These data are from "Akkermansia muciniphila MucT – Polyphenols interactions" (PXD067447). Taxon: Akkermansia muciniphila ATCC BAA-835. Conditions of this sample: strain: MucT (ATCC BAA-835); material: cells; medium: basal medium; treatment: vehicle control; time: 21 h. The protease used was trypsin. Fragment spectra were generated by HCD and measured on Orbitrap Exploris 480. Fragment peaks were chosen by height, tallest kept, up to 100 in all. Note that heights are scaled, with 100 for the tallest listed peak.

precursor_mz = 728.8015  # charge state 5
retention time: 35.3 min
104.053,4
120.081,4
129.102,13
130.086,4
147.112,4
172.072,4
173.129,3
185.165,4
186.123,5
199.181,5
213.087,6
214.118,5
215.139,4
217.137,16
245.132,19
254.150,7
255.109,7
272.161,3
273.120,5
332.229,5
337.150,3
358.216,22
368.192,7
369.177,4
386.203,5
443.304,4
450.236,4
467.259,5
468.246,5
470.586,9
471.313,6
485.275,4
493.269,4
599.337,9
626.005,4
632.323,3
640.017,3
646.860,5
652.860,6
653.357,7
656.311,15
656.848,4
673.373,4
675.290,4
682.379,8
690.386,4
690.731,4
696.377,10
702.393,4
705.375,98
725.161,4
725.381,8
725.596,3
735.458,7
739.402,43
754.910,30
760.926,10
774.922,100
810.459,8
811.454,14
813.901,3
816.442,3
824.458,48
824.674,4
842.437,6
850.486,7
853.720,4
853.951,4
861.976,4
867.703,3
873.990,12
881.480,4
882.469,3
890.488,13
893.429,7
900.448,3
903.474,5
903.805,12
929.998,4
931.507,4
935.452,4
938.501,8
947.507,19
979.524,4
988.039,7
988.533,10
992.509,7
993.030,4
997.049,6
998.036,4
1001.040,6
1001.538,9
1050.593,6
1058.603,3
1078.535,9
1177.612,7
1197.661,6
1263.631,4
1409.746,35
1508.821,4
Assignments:
| m/z | ion |
|---|---|
| 104.053 | immonium M |
| 120.081 | immonium F |
| 129.102 | y1-H2O |
| 130.086 | y1-NH3 |
| 147.112 | y1 |
| 172.072 | int(NG) |
| 186.123 | int(GK) |
| 213.087 | int(PD) |
| 214.118 | int(VN) |
| 215.139 | int(TI) |
| 217.137 | a2 |
| 245.132 | b2 |
| 254.150 | int(GTI-H2O) |
| 255.109 | int(SAN-H2O) |
| 272.161 | int(GTI) |
| 273.120 | int(SAN) |
| 332.229 | y3 |
| 358.216 | b3 |
| 386.203 | int(NGTI) |
| 443.304 | y4-NH3 |
| 470.586 | y12+++ |
| 493.269 | b14+++ |
| 599.337 | y10++ |
| 640.017 | b19+++ |
| 646.860 | b12++ |
| 656.848 | y11++ |
| 673.373 | b13-H2O++ |
| 682.379 | b13++ |
| 696.377 | y12-H2O++ |
| 705.375 | y12++ |
| 735.458 | y6 |
| 739.402 | b14++ |
| 754.910 | y13++ |
| 774.922 | b15++ |
| 811.454 | y14++ |
| 824.458 | b16++ |
| 850.486 | y7 |
| 861.976 | y15++ |
| 873.990 | b17++ |
| 881.480 | y16-H2O++ |
| 890.488 | y16++ |
| 938.501 | y17-H2O++ |
| 947.507 | y17++ |
| 988.039 | y18-H2O++ |
| 988.533 | y18-NH3++ |
| 997.049 | y18++ |
| 1001.040 | b20-H2O++ |
| 1001.538 | b20-NH3++ |
| 1050.593 | y9 |
| 1197.661 | y10 |
| 1409.746 | y12 |
| 1508.821 | y13 |
Candidate: MLLIGKPAPHFSANAVVNGTIVPDFSLDQFKGKK
Confidence: high, 99%
Other contenders: none found
PTMs: none
Precursor mass error: +1.8 ppm
Cleavages seen: 20 of 33
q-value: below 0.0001
From protein: Alkyl hydroperoxide reductase/ Thiol specific antioxidant/ Mal allergen (Amuc_1321, B2UKM2)
Residues: 1-34